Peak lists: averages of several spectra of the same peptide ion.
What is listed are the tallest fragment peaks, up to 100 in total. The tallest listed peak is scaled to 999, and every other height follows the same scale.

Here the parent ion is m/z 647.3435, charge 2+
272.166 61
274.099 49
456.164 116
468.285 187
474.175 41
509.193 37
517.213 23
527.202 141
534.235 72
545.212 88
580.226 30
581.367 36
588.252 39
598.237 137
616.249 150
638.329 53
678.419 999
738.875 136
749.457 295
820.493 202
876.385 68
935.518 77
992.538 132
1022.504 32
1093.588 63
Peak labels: [(272.166, "y2"), (274.099, "int TGD"), (456.164, "b5-H2O"), (468.285, "y4"), (474.175, "b5"), (517.213, "a6"), (527.202, "b6-H2O"), (545.212, "b6"), (581.367, "y5"), (588.252, "a7"), (598.237, "b7-H2O"), (616.249, "b7"), (638.329, "precursor-H2O++"), (678.419, "y6"), (749.457, "y7"), (820.493, "y8"), (935.518, "y9"), (992.538, "y10"), (1022.504, "b11"), (1093.588, "y11")]
Suggested sequence: EATGDAAPLPVPR
Match confidence: confident, 99%
Modifications: none
Formula: C56H92N16O19
Stretches of unproven order: E1-A2, P10-V11, P12-R13

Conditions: The sample was obtained from Zea mays. Fragmentation mode: CID.